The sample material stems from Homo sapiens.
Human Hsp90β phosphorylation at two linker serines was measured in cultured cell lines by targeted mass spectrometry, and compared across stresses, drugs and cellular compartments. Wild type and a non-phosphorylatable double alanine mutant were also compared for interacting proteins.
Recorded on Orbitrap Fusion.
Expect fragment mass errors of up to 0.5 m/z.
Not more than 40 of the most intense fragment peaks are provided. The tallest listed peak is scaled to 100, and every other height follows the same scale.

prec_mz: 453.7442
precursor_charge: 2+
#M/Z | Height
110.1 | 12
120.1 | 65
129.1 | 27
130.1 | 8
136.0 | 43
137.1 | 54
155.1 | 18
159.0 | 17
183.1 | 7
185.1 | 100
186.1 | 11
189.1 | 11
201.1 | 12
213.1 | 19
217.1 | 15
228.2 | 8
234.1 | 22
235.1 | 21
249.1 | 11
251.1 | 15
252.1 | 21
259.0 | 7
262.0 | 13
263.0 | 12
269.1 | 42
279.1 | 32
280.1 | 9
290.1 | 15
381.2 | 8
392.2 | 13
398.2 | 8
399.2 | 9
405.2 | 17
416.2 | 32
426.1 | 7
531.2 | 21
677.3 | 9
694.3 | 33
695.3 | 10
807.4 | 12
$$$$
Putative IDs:
* VLYDFNK(+8), probability 0.99
PTMs: a heavy SILAC label on K7 | Molecular formula: C37[13C]6H63N7[15N]2O12 | Theoretical neutral mass: 905.4738 Da | Mass error: +0.0 ppm | Matched intensity: 62% | Protein: U3 small nucleolar ribonucleoprotein protein MPP10 (MPHOSPH10, O00566) | Measured neutral mass: 905.474 Da | Stretches of unproven order: none
Fragment matches:
mz,ion
185.1,a2
120.1,immonium F
137.1,y1-18
136.0,immonium Y
269.1,y2
694.3,y5
416.2,y3
252.1,y2-17
531.2,y4
213.1,b2
155.1,y1
251.1,y2-18
807.4,y6
695.3,y5 M+1
677.3,y5-17
399.2,y3-17
398.2,y3-18